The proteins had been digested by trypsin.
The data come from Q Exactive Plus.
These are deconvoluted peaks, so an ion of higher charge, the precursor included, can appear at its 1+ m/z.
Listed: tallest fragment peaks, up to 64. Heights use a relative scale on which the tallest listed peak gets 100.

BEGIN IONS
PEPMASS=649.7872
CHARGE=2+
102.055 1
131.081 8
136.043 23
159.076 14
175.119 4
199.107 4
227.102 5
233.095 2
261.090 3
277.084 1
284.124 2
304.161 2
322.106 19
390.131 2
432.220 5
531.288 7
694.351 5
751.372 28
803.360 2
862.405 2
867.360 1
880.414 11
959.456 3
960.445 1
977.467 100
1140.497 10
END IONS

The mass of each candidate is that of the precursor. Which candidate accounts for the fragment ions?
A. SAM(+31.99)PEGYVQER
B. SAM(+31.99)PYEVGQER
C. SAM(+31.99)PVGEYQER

The answer is A, SAM(+31.99)PEGYVQER. b and y ions matched to peaks: 12 for A, 9 for B and 9 for C.

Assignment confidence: 90%
Fragment annotation: 102.055: immonium E, 131.081: a(2), 159.076: b(2), 175.119: y(1), 199.107: int PE-CO, 227.102: int PE, 233.095: int M(+31.99)P-CO, 261.090: int M(+31.99)P, 284.124: int PEG, 304.161: y(2), 322.106: b(3), 390.131: int M(+31.99)PE, 432.220: y(3), 531.288: y(4), 694.351: y(5), 751.372: y(6), 862.405: y(7)-H2O, 867.360: b(8), 880.414: y(7), 959.456: y(8)-H2O, 960.445: y(8)-NH3, 977.467: y(8), 1140.497: y(9)